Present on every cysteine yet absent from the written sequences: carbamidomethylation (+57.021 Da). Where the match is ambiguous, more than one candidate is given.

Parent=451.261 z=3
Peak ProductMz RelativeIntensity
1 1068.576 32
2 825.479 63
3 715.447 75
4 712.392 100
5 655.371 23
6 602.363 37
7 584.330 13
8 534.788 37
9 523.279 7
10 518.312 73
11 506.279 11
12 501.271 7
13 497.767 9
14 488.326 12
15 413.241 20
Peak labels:
- y_4, 518.312
- y_5 +H, 655.371
- y_6 +G, 712.392
- y_7 +L, 825.479
- y_7^2, 413.241
- y_8^2 +W, 506.279
- y_9 +G, 1068.576
- y_9^2, 534.788
- y_10^2 +V, 584.330
- y_8-17^2, 497.767
Possible identities:
  IAVGWLGHPVFR 0.99
Chemical formula: C66H98N18O13
Theoretical neutral mass: 1350.7561 Da
Matched intensity: 73%
Bonds covered: 7 of 11
Protein match: Photosystem II CP47 reaction center protein (psbB, P56777)
Neutral mass: 1350.761 Da
Peptide ends: one end was not made by the enzyme
Order not shown by the fragments: I1-A2, P9-R12

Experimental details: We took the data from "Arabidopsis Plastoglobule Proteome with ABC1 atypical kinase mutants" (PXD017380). The material is from Arabidopsis thaliana. Sample conditions: strain: Col-0; time: 2.5 weeks growth; medium: soil, 16 hour photoperiod. Protease for the digest: trypsin. Data were collected on Q Exactive.